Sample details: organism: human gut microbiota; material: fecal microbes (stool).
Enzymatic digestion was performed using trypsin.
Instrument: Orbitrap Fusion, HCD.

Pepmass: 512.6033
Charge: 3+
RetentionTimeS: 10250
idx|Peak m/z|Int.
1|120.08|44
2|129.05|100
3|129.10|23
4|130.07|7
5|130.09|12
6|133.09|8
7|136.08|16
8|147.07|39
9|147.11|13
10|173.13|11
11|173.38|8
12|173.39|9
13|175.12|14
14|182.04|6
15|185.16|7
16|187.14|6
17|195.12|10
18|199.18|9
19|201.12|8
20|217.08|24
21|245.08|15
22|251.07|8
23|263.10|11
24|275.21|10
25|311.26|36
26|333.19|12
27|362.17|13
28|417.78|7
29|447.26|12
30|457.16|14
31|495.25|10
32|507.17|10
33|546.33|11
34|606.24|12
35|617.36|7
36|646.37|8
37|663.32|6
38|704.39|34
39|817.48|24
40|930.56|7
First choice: DEFDVILSAVGDKK
Confidence: almost certain, 99%
Could also be: n/a
PTMs: none
Precursor mass error: +0.1 ppm
Share of listed intensity explained: 44%
Bonds covered: 10 of 13
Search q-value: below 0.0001
Matched peaks:
ion	m/z
imm(F)	120.08
y7	704.39
a2	217.08
y8	817.48
y1-H2O	129.10
b2	245.08
internal FDV	362.17
y1	147.11
y4	447.26
y1-NH3	130.09
b5	606.24
y5	546.33
y2	275.21
b4	507.17
y12(2+)	646.37
y9	930.56
y6	617.36